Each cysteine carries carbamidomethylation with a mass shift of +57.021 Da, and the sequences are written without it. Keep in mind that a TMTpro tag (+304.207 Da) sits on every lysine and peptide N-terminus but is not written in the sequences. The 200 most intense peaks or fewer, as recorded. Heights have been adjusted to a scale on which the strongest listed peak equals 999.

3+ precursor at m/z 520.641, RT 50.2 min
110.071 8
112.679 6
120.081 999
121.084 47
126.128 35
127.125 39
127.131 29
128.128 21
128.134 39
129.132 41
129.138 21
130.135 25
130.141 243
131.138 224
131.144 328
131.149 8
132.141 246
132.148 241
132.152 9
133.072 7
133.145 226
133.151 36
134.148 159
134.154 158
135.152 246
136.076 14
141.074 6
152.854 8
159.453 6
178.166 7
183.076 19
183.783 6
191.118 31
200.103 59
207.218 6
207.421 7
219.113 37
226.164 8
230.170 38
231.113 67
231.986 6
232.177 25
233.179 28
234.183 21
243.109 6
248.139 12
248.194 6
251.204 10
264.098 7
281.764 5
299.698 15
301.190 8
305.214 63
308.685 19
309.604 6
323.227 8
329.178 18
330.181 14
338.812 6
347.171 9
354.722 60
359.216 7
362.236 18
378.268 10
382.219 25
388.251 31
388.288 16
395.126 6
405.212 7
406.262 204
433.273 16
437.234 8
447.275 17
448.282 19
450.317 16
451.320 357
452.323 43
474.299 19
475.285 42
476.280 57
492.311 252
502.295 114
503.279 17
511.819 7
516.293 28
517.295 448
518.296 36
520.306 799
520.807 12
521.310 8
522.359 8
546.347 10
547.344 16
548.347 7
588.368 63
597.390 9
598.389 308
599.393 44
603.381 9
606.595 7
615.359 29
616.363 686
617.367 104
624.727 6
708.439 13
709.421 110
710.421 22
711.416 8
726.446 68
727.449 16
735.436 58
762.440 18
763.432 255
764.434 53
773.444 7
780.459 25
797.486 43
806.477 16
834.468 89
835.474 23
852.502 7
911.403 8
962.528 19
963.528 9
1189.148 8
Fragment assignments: 451.320 is y1 | 226.164 is y1^2 | 598.389 is y2 | 299.698 is y2^2 | 726.446 is y3 | 797.486 is y4 | 517.295 is b2 | 616.363 is b3 | 763.432 is b4 | 834.468 is b5 | 962.528 is b6 | 708.439 is y3-H2O | 709.421 is y3-NH3 | 780.459 is y4-NH3 | 588.368 is a3 | 735.436 is a4 | 806.477 is a5 | 191.118 is FA-CO internal | 200.103 is AQ internal | 219.113 is FA internal | 347.171 is FAQ internal | 120.081 is imm F | 305.214 is tag ion | 126.128 is reporter | 127.125 is reporter | 127.131 is reporter | 128.128 is reporter | 128.134 is reporter | 129.132 is reporter | 129.138 is reporter | 130.135 is reporter | 130.141 is reporter | 131.138 is reporter | 131.144 is reporter | 131.149 is reporter | 132.141 is reporter | 132.148 is reporter | 132.152 is reporter | 133.145 is reporter | 133.151 is reporter | 134.148 is reporter | 134.154 is reporter | 135.152 is reporter | 121.084 is imm F iso1 | 452.323 is y1 iso1 | 518.296 is b2 iso1 | 599.393 is y2 iso1 | 617.367 is b3 iso1 | 710.421 is y3-NH3 iso1 | 727.449 is y3 iso1 | 764.434 is b4 iso1 | 835.474 is b5 iso1 | 963.528 is b6 iso1
Call: PDVFAQFK, high
Molecular formula: C62[13C]14H116N12[15N]4O18
Intensity explained: 73%
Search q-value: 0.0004
Neutral mass: 1558.901 Da

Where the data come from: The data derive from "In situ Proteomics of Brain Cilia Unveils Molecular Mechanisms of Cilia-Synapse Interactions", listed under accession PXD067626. The specimen is from Mus musculus. Conditions of this sample: extract: streptavidin-enriched biotinylated proteins; fraction: fraction 6. Proteolysis was carried out with trypsin. Fragmentation method: HCD.